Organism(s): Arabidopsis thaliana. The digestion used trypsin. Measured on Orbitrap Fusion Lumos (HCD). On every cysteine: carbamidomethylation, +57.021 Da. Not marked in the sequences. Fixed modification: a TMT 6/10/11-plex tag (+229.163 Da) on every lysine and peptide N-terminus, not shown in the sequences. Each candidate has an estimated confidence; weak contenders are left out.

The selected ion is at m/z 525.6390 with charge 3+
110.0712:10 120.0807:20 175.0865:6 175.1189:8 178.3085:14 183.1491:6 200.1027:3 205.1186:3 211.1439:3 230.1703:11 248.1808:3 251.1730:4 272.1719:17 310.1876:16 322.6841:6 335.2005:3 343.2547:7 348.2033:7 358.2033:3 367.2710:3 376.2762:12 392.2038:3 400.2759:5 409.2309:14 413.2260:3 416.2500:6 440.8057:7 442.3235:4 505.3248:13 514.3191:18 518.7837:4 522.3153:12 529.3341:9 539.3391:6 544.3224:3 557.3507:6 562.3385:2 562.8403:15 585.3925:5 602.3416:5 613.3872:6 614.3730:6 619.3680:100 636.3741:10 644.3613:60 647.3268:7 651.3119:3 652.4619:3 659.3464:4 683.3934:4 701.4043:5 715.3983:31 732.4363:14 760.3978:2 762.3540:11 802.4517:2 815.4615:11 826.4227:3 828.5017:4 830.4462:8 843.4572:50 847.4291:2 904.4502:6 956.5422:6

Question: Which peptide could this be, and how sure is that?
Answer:
1. WLDAQLPLHPR: high

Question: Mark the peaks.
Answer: y1 (175.1189); y2 (272.1719); y3 (409.2309); y3 2+ (205.1186); y4 (522.3153); y5 (619.3680); y5 2+ (310.1876); b1 (416.2500); b2 (529.3341); b3 (644.3613); b4 (715.3983); b5 (843.4572); b6 (956.5422); y3-NH3 (392.2038); y5-NH3 (602.3416); b5-NH3 (826.4227); a5 (815.4615); int. LP-CO (183.1491); int. AQ (200.1027); int. LP (211.1439); int. PLH (348.2033); immonium H (110.0712); intact tag (230.1703)
Another precursor seems to contribute: IVDGSEFDEFKK/4 at m/z 526.05, with y1 (376.2762); b2 (442.3235); b3 (557.3507); b4 (614.3730); b5 (701.4043); b6 (830.4462)